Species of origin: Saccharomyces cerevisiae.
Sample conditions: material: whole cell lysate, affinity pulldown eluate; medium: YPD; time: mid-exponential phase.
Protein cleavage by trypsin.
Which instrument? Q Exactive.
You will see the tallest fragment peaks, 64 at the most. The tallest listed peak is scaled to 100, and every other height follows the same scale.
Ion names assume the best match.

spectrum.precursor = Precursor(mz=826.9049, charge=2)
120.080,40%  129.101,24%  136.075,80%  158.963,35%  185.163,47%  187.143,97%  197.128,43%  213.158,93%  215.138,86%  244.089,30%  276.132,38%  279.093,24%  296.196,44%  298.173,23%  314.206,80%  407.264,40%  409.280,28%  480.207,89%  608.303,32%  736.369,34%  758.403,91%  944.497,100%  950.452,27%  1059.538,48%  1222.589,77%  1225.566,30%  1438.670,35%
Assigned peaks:
  407.264 y3 +FIK
  758.403 y6 +STY
  944.497 y8 +SV
  1059.538 y9 +D
  1222.589 y10 +Y
  1438.670 y12 +TD
  215.138 b2 +LT
  129.101 y1-H2O
  197.128 b2-H2O
  298.173 b3-H2O
  187.143 a2
  120.080 imm(F)
  136.075 imm(Y)
Shortlist:
1. LTTDYDSVSTYFIK (0.90)
Chemical formula: C76H113N15O26
Precursor error: -1.7 ppm
Explained intensity: 56%
Taxon: Saccharomyces cerevisiae
Measured neutral mass: 1651.795 Da
Residues whose order the peaks leave open: L1-T2, T3-D4, S7-V8, S9-Y11, F12-K14